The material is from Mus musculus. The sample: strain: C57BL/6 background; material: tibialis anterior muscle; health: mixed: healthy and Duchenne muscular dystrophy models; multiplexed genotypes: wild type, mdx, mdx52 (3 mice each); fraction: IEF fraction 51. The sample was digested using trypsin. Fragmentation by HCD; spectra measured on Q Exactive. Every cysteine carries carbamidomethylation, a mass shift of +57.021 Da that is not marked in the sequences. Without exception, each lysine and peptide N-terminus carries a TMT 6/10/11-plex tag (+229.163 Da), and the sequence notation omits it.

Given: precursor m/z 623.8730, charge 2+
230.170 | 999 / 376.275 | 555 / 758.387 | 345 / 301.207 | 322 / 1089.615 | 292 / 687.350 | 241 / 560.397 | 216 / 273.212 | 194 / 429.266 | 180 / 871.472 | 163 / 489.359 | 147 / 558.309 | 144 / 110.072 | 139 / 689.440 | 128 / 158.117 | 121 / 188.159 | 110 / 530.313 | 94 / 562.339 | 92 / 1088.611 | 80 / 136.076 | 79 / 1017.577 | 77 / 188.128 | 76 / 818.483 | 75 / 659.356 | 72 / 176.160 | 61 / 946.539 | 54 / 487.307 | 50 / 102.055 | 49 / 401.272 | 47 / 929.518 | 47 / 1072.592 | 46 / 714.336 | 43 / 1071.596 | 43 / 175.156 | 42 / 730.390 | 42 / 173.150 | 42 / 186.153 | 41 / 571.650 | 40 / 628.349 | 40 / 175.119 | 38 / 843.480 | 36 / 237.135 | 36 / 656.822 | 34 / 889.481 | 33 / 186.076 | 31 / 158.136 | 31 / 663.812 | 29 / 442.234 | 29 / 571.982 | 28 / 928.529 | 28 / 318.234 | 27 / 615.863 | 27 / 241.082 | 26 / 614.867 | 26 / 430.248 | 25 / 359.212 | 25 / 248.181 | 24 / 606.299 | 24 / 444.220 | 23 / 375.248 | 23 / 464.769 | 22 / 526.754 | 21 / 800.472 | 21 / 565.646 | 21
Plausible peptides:
1) AQEEALK [0.80]
2) AQEEAIK [0.15]
The sequence fits with Ile and with Leu.
Observed mass: 1245.731 Da
Fragment assignments under the best match: 230.170 = whole tag, 376.275 = y1, 758.387 = b5, 301.207 = b1, 687.350 = b4, 560.397 = y3, 273.212 = a1, 429.266 = b2, 871.472 = b6, 489.359 = y2, 558.309 = b3, 689.440 = y4, 530.313 = a3, 818.483 = y5, 659.356 = a4, 946.539 = y6, 102.055 = imm E, 401.272 = a2, 929.518 = y6-NH3, 730.390 = a5, 843.480 = a6, 928.529 = y6-H2O, 614.867 = precursor-H2O(2+), 464.769 = y6-H2O(2+), 800.472 = y5-H2O